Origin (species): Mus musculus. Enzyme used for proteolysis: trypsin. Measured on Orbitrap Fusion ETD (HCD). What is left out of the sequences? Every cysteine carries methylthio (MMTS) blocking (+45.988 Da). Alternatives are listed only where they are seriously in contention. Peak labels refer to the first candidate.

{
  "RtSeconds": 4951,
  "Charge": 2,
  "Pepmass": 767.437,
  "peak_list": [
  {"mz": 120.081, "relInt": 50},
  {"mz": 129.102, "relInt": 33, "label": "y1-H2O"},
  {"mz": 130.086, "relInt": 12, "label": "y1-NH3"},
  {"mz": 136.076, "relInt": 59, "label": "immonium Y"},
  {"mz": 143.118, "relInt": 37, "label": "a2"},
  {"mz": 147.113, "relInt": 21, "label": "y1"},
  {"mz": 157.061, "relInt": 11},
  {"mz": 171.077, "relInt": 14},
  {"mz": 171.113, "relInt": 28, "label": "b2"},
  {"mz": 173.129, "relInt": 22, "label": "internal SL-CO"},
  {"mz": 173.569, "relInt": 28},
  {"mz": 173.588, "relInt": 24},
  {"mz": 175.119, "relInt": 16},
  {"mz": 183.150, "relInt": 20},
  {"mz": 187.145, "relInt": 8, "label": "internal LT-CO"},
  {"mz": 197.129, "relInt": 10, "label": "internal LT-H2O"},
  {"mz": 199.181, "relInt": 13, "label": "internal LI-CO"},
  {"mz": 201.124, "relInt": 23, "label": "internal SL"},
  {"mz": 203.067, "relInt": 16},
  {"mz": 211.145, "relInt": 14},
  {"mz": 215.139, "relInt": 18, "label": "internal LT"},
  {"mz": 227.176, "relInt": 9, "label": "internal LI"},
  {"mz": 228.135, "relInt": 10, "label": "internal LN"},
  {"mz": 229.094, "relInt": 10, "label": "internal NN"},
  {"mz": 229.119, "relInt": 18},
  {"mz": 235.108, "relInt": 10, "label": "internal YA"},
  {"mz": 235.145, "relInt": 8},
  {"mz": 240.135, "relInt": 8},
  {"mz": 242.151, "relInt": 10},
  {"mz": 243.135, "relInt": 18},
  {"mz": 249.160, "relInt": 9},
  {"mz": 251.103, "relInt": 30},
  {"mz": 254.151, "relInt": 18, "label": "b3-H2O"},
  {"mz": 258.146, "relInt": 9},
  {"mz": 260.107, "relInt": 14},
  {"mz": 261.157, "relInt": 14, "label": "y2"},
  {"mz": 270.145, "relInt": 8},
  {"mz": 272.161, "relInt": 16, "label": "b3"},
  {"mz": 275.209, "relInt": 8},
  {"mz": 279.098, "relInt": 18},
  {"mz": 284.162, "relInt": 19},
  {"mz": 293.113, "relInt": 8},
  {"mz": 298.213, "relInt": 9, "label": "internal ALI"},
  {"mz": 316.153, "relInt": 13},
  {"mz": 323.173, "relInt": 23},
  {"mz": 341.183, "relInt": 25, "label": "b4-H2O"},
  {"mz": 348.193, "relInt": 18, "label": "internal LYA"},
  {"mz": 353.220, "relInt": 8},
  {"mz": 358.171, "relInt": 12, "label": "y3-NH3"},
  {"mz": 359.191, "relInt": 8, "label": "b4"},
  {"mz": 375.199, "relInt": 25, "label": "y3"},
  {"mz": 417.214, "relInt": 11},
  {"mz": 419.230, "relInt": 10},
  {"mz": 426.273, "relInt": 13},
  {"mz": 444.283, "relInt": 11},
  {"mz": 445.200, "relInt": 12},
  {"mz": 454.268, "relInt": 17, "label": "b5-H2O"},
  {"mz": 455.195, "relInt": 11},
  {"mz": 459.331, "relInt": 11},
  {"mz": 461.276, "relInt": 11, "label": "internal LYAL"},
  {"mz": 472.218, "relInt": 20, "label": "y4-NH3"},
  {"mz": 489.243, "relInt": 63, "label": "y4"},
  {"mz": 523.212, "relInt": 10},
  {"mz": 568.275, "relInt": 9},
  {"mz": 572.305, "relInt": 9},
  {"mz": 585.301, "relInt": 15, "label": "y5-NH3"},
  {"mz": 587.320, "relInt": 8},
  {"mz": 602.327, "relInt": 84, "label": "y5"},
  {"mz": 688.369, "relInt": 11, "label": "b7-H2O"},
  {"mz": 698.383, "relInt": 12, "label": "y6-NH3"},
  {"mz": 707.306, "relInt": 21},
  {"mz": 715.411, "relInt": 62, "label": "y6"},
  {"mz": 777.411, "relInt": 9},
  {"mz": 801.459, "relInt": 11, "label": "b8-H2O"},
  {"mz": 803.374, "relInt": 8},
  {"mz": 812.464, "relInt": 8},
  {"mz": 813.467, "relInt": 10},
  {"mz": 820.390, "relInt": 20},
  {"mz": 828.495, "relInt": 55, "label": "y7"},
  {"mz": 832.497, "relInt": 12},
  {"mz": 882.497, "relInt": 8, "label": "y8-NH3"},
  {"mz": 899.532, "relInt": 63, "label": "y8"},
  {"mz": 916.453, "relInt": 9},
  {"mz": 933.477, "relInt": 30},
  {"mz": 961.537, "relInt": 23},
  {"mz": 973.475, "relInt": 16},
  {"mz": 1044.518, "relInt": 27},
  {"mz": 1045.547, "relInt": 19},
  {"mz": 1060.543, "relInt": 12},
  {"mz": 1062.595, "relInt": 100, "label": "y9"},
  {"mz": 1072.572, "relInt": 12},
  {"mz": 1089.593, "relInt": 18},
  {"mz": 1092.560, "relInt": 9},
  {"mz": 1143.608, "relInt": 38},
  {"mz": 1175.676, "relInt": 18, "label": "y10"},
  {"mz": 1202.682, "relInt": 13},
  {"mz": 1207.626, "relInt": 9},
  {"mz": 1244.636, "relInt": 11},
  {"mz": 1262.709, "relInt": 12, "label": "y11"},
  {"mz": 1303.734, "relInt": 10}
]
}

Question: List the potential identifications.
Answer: GLTSLYALILNNNK 0.99
Probably mixed in: DYLPILLGDEMQK [z=2] - b2 279.098, y6 707.306, y7 820.390, y8 933.477, y10 1143.608